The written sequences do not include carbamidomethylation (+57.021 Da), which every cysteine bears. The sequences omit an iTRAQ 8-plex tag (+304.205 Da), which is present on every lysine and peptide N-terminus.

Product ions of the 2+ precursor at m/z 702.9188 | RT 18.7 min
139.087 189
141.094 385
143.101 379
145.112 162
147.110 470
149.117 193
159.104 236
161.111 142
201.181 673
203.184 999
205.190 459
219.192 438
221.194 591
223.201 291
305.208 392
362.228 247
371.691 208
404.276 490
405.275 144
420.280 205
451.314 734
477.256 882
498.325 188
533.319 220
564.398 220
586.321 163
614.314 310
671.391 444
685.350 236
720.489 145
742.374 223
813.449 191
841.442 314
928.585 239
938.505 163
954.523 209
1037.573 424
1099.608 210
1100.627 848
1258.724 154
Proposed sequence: GDHAGVLK [high]
PTMs: only the fixed ones
Elemental formula: C48[13C]14H105N17[15N]2O17
Matched intensity: 34%
Protein: Fascin (FSCN1, A0A4X1TNB7)
Residues: 472-479
Measured neutral mass: 1403.823 Da
Stretches of unproven order: none
Peak annotations: [(451.314, "y1 +K"), (564.398, "y2 +L"), (720.489, "y4 +GV"), (928.585, "y6 +HA"), (362.228, "b1 +G"), (477.256, "b2 +D"), (614.314, "b3 +H"), (685.350, "b4 +A"), (742.374, "b5 +G"), (371.691, "b5++"), (841.442, "b6 +V"), (954.523, "b7 +L"), (586.321, "a3"), (813.449, "a6"), (305.208, "intact tag")]

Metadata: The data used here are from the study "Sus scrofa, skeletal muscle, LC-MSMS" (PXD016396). The sample derives from Sus scrofa domesticus. The peptides come from proteins digested with trypsin. Fragmentation was carried out by HCD, with Orbitrap Fusion as the instrument.